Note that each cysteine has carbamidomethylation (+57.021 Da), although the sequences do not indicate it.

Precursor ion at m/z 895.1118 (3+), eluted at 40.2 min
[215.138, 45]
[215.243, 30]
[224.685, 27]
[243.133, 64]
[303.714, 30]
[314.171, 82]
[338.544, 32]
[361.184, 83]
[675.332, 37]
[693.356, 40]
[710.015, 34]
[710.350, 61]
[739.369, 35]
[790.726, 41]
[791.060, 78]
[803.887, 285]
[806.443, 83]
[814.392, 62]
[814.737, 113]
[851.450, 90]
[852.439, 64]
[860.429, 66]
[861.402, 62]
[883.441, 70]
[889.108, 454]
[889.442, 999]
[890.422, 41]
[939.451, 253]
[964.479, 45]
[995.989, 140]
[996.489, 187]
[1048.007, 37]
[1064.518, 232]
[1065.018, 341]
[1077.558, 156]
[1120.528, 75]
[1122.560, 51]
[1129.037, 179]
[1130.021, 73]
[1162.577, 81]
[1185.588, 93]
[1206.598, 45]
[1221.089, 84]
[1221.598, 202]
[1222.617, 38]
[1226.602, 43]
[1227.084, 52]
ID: ELALEHLGVDERDIEFEVLDEGR
Confidence: high, 99%
Alternative assignments: n/a
Chemical formula: C116H183N31O42
Matched intensity: 82%
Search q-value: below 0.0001
Protein: RNA-binding protein KhpB (khpB, A0A0D8FT43)
Residues: 16-38
What each peak is: 889.442 (precursor-NH3^3), 889.108 (precursor-H2O^3), 1065.018 (y18^2 isotope), 803.887 (y13^2), 939.451 (y16^2), 1064.518 (y18^2), 1221.598 (y21^2 isotope), 996.489 (y17^2 isotope), 1129.037 (y19^2), 1077.558 (b10), 995.989 (y17^2), 1185.588 (y20^2), 1221.089 (y21^2), 361.184 (y3), 806.443 (b7), 314.171 (b3), 791.060 (y20^3 isotope), 1120.528 (y19-NH3^2), 860.429 (b15^2), 243.133 (b2), 861.402 (y14^2), 1206.598 (b11), 215.138 (a2), 964.479 (y8), 1226.602 (b21^2), 790.726 (y20^3), 693.356 (b6), 1048.007 (b18^2), 739.369 (b13^2)

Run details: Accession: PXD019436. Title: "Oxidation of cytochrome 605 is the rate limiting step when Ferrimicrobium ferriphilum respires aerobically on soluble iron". Origin (species): Ferrimicrobium acidiphilum DSM 19497. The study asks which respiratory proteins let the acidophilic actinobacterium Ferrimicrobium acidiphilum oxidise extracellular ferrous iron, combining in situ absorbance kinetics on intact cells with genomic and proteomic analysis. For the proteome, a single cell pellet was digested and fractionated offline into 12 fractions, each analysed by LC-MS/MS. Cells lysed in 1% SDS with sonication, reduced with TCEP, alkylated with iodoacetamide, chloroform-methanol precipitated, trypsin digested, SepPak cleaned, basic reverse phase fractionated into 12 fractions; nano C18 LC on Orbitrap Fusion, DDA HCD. Experimental condition: strain: DSM 19497; material: cells. The peptides come from proteins digested with trypsin. The instrument was Orbitrap Fusion, and the fragmentation method was HCD.